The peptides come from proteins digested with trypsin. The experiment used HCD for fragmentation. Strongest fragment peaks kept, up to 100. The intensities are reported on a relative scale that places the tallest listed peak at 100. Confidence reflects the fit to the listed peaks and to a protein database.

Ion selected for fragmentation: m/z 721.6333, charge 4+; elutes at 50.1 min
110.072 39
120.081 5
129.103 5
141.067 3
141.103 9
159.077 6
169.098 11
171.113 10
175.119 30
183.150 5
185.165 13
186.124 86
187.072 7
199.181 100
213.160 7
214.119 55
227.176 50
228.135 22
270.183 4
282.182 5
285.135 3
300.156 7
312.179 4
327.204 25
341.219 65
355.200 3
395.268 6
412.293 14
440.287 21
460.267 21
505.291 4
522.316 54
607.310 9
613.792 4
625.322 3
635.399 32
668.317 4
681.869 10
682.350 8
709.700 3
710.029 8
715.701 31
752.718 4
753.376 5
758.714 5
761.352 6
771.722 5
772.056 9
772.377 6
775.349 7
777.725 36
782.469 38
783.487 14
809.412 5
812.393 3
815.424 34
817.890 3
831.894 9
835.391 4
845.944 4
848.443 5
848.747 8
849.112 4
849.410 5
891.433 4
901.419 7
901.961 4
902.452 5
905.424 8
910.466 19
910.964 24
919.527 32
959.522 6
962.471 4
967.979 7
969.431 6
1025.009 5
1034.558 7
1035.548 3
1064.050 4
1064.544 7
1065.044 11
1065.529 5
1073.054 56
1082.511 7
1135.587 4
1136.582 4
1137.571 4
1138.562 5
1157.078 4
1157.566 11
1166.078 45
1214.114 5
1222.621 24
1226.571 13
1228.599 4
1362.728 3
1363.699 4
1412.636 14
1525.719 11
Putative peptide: IINVIGEPIDERGDINTDHFLPIHR
Est. probability: 99%
Modifications: none | Precursor error: +0.1 ppm | Matched intensity: 80%
Identified fragments: imm H = 110.072 | imm F = 120.081 | internal-GE-CO = 159.077 | internal-IG = 171.113 | y1 = 175.119 | internal-VI-CO = 185.165 | internal-NV-CO = 186.124 | internal-GE = 187.072 | a2 = 199.181 | internal-VI = 213.160 | internal-NV = 214.119 | b2 = 227.176 | internal-IN = 228.135 | internal-VIG = 270.183 | internal-HF = 285.135 | internal-IGE = 300.156 | y2 = 312.179 | internal-INV = 327.204 | b3 = 341.219 | a4 = 412.293 | b4 = 440.287 | y7++ = 460.267 | y4-NH3 = 505.291 | y4 = 522.316 | y15+++ = 607.310 | y10++ = 625.322 | y5 = 635.399 | y11++ = 681.869 | y18+++ = 715.701 | y19+++ = 758.714 | y20+++ = 777.725 | y6 = 782.469 | y21+++ = 815.424 | y14++ = 845.944 | y22+++ = 848.443 | y15-NH3++ = 901.961 | y15++ = 910.466 | y15++ isotope = 910.964 | y7 = 919.527 | y16++ = 967.979 | y8 = 1034.558 | y18-H2O++ = 1064.050 | y18-NH3++ = 1064.544 | y18-NH3++ isotope = 1065.044 | y18++ = 1073.054 | y19++ = 1137.571 | y20-H2O++ = 1157.078 | y20-NH3++ = 1157.566 | y20++ = 1166.078 | y21-NH3++ = 1214.114 | y21++ = 1222.621 | y11 = 1362.728